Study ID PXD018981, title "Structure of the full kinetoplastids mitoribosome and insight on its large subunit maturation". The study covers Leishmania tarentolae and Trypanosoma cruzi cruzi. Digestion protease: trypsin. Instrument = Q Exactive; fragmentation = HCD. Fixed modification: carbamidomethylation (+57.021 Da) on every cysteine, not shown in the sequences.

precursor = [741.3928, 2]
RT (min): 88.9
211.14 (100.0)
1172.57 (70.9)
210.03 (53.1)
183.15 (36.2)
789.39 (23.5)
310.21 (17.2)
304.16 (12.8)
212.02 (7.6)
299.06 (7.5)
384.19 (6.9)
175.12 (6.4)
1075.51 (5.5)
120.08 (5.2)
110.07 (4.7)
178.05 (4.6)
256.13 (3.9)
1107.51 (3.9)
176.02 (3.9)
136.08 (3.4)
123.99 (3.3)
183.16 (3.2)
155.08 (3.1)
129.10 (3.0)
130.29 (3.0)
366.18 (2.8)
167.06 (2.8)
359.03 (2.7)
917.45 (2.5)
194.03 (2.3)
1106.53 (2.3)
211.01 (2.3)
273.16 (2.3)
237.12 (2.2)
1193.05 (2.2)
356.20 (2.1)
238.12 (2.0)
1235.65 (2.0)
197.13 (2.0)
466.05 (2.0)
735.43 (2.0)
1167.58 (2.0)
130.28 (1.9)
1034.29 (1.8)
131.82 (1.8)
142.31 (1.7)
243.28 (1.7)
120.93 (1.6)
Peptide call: PLVPGTQPVSEAMR
Estimated probability: 75%
Observed mass: 1480.771 Da
Annotated peaks: internal PG 155.08, y1 175.12, a2 183.15, internal VP 197.13, b2 211.14, internal PGT-H2O 238.12, internal PGT 256.13, b3 310.21, internal PGTQ 384.19, y7 789.39, y8 917.45, y10 1075.51, y11 1172.57